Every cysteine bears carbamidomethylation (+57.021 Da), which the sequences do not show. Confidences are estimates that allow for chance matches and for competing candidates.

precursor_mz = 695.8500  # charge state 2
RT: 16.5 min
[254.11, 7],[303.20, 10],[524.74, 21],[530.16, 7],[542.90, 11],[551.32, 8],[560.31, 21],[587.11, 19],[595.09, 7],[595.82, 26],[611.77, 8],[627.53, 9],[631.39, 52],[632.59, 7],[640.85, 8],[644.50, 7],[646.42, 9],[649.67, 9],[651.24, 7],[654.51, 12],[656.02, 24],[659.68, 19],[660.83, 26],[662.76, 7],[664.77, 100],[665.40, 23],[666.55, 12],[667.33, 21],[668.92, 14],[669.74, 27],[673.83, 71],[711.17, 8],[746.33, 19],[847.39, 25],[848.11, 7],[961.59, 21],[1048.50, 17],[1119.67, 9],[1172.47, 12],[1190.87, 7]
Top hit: EAAASNTNTLN[Deamidated]RK
Estimated probability: 70%
Runners-up: EAAASNTN[Deamidated]TLNRK, probability 25%
The fragments leave the site open.
Interpreted peaks (best match): 254.11 -> b3-H2O, 303.20 -> y2, 524.74 -> y9^2, 551.32 -> y10-H2O^2, 560.31 -> y10^2, 595.82 -> y11^2, 631.39 -> y12^2, 746.33 -> y6, 847.39 -> y7, 961.59 -> y8, 1048.50 -> y9, 1119.67 -> y10, 1172.47 -> y11-H2O

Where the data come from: The study covers Mus musculus and Rattus norvegicus. Sample details: method: Orbitrap Elite, nanoLC-MS/MS, CID top-10, positive; genotype: wild type; treatment: affinity purification with anti-GluA1-4 antibody mix. Digestion: trypsin. The peptide ions were fragmented by CID. Low-resolution MS/MS; allow 0.5 m/z on fragment masses.